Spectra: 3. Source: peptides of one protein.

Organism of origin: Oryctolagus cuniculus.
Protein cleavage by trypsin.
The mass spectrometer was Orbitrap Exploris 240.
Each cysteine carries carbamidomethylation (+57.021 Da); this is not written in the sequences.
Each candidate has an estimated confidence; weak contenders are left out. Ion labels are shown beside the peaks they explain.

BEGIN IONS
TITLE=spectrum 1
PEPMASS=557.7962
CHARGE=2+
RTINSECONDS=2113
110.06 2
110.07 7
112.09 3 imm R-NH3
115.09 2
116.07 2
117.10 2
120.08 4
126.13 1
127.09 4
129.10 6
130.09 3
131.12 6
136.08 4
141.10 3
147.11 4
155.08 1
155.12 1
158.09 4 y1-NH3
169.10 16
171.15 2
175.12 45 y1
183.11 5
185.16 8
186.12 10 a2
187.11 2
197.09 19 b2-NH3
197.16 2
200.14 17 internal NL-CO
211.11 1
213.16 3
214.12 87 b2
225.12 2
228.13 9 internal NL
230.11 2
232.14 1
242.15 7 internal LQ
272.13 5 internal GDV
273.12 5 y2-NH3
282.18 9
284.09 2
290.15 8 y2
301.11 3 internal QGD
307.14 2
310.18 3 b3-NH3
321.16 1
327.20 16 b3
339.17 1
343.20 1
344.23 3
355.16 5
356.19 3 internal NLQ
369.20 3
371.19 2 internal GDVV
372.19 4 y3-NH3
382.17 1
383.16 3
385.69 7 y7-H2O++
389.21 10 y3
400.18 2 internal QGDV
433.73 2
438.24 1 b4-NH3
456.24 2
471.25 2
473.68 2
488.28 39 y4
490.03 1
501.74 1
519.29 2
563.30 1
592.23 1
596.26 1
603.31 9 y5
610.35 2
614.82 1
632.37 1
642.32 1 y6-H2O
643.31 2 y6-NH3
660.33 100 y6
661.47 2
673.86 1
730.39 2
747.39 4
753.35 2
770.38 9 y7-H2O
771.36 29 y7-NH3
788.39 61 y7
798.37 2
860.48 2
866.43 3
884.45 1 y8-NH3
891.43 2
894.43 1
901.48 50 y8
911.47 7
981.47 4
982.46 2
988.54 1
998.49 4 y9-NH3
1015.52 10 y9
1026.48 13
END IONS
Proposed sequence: VNLQGDVVDR
Conf.: near certain
Other contenders: none close

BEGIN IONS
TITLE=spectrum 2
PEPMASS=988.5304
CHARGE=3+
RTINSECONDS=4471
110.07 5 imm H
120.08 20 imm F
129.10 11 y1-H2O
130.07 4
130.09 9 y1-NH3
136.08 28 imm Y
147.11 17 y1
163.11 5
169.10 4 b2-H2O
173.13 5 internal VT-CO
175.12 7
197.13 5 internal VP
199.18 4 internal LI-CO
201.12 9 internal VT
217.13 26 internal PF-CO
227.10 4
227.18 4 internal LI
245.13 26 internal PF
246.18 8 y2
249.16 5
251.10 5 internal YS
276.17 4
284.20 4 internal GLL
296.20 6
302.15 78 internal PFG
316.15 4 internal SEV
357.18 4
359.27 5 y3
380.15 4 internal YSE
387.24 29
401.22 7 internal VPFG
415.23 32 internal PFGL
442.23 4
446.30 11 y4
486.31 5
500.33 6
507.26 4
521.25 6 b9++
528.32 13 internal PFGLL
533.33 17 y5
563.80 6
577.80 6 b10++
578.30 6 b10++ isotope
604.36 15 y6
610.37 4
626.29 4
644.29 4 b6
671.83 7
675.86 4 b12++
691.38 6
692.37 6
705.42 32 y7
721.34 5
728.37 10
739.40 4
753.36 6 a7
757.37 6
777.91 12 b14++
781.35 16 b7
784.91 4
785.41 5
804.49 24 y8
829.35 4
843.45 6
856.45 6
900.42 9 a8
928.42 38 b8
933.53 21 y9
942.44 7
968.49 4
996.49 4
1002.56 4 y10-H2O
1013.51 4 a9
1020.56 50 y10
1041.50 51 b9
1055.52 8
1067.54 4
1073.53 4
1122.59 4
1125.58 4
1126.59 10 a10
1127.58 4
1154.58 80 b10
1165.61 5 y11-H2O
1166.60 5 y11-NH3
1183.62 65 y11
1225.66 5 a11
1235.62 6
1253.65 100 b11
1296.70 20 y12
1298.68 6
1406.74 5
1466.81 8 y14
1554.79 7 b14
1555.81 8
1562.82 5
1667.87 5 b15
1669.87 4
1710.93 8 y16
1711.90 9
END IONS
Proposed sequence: VSAEQEHFLIVPFGLLYSEVTASSLVK
Conf.: near certain
Other contenders: none close

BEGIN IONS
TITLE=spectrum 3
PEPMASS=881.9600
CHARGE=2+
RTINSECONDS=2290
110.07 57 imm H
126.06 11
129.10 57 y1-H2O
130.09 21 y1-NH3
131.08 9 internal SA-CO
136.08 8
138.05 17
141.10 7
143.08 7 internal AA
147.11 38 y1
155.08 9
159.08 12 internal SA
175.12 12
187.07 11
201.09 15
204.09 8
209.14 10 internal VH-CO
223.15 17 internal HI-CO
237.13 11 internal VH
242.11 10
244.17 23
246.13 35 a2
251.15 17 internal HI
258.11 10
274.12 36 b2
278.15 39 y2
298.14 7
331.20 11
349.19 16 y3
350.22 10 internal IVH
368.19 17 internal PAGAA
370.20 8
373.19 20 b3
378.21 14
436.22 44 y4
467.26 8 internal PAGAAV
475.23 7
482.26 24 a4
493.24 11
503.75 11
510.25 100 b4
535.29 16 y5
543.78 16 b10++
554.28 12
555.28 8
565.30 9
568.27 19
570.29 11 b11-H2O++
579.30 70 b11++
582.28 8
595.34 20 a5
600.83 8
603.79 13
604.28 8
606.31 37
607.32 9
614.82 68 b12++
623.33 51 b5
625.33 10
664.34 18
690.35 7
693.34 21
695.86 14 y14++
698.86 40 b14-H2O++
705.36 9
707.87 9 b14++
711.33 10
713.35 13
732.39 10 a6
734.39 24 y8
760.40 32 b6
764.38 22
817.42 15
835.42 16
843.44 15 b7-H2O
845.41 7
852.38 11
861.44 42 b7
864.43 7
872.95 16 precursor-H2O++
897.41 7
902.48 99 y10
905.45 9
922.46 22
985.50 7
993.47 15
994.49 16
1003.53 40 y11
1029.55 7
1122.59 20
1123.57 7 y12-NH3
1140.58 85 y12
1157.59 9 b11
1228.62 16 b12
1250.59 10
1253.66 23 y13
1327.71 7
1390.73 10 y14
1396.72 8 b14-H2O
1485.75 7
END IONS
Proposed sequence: CIVHIHTPAGAAVSAMK
Conf.: near certain
Other contenders: none close

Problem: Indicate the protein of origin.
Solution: Alpha-adducin (ADD1, G1TVT1).

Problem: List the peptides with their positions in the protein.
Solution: VSAEQEHFLIVPFGLLYSEVTASSLVK (173-199), VNLQGDVVDR (200-209), CIVHIHTPAGAAVSAMK (236-252).

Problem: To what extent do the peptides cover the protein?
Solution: Covered residues: 54/622 (9%).